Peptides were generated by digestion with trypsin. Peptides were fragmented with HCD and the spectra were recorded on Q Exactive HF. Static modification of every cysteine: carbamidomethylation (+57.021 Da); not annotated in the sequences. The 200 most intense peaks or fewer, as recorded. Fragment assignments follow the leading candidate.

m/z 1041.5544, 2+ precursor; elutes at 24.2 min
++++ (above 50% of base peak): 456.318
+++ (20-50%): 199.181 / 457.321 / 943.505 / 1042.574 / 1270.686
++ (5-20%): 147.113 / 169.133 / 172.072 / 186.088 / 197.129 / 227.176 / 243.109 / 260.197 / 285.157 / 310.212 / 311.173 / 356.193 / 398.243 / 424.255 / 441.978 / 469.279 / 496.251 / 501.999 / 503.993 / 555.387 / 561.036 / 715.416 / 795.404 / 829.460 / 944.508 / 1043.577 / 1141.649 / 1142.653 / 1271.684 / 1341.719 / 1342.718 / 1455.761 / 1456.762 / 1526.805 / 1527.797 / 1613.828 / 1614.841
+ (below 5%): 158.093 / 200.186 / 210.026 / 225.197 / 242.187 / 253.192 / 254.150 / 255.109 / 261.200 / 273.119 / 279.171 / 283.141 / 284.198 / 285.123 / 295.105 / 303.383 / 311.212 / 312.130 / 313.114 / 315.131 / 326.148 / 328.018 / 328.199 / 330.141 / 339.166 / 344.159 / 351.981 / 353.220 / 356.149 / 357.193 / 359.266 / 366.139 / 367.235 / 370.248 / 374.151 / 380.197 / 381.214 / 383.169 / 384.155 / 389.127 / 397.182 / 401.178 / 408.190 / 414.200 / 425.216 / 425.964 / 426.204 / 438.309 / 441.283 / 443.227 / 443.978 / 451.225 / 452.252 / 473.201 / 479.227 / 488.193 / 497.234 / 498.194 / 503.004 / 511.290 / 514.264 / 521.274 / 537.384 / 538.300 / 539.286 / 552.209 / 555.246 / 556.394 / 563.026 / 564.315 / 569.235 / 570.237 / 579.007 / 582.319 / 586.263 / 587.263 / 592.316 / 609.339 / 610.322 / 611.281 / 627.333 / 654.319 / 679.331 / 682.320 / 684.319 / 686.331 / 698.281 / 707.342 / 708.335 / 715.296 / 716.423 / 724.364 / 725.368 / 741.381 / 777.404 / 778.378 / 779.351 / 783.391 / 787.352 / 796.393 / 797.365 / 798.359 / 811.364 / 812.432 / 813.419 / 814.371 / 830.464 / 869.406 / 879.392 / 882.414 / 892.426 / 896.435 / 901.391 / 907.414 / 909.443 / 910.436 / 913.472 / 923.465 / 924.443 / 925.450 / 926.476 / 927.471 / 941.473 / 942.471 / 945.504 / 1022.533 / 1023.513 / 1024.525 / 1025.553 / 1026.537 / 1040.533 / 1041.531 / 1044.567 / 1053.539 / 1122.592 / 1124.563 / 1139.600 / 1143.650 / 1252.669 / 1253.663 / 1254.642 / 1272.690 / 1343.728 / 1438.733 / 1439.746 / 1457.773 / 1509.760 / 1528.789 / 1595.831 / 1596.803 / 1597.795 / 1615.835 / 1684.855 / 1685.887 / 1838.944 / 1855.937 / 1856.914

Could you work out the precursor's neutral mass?
Multiplying (m/z − 1.00728) by 2 gives a neutral mass of 2081.094 Da.

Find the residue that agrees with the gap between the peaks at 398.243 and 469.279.
The gap comes to 71.036. The residue that fits is alanine (A), residue mass 71.037.

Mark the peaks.
y1 at 147.113 | y2 at 260.197 | y3 at 359.266 | y4 at 456.318 | y5 at 555.387 | y6 at 715.416 | y7 at 829.460 | y8 at 943.505 | y10 at 1141.649 | y11 at 1270.686 | y12 at 1341.719 | y13 at 1455.761 | y14 at 1526.805 | y15 at 1613.828 | y16 at 1684.855 | y18 at 1855.937 | b2 at 227.176 | b3 at 284.198 | b4 at 398.243 | b5 at 469.279 | b8 at 741.381 | b9 at 812.432 | b10 at 941.473 | b12 at 1139.600 | b13 at 1253.663 | y2-H2O at 242.187 | y4-H2O at 438.309 | y8-NH3 at 926.476 | y9-NH3 at 1025.553 | y11-H2O at 1252.669 | y11-NH3^2 at 627.333 | y13-NH3 at 1438.733 | y14-NH3 at 1509.760 | y15-H2O at 1595.831 | y15-NH3 at 1596.803 | b4-NH3 at 381.214 | b5-NH3 at 452.252 | b6-H2O at 538.300 | b6-NH3 at 539.286 | b7-H2O at 609.339 | b7-NH3 at 610.322 | b8-NH3 at 724.364 | b9-NH3 at 795.404 | b10-H2O at 923.465 | b10-NH3 at 924.443 | b11-H2O at 1022.533 | b11-NH3 at 1023.513 | b12-NH3 at 1122.592 | a2 at 199.181 | a4 at 370.248 | a5 at 441.283 | a10 at 913.472 | internal-NA-CO at 158.093 | internal-VP-CO at 169.133 | internal-GN at 172.072 | internal-NA at 186.088 | internal-VP at 197.129 | internal-GNA at 243.109 | internal-NAS-H2O at 255.109 | internal-NAS at 273.119 | internal-IGN at 285.157 | internal-PVL at 310.212 | internal-NAE at 315.131 | internal-GNAS at 330.141 | internal-NASA at 344.159 | internal-IGNA at 356.193 | internal-NCV at 374.151 | internal-NNC at 389.127 | internal-NAEV at 414.200 | internal-VNNC at 488.193 | a2+i at 200.186 | y2+i at 261.200 | internal-IGNA+i at 357.193 | y4+i at 457.321 | y5+i at 556.394 | y6+i at 716.423 | b8-NH3+i at 725.368 | y7+i at 830.464 | b10-NH3+i at 925.450 | y8-NH3+i at 927.471 | b10+i at 942.471 | y8+i at 944.508 | y8+2i at 945.504 | b11-NH3+i at 1024.525 | y10+i at 1142.653 | y10+2i at 1143.650 | y11+i at 1271.684 | y11+2i at 1272.690 | y12+i at 1342.718 | y12+2i at 1343.728 | y13-NH3+i at 1439.746 | y13+i at 1456.762 | y13+2i at 1457.773 | y14+i at 1527.797 | y14+2i at 1528.789 | y15-NH3+i at 1597.795 | y15+i at 1614.841 | y15+2i at 1615.835

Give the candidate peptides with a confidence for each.
LIGNASANAEVVNNCVPVLK
Confidence in the match: very strong
Not ruled out: none in contention

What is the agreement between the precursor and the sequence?
The error is +0.2 ppm relative to the theoretical m/z of 1041.5542.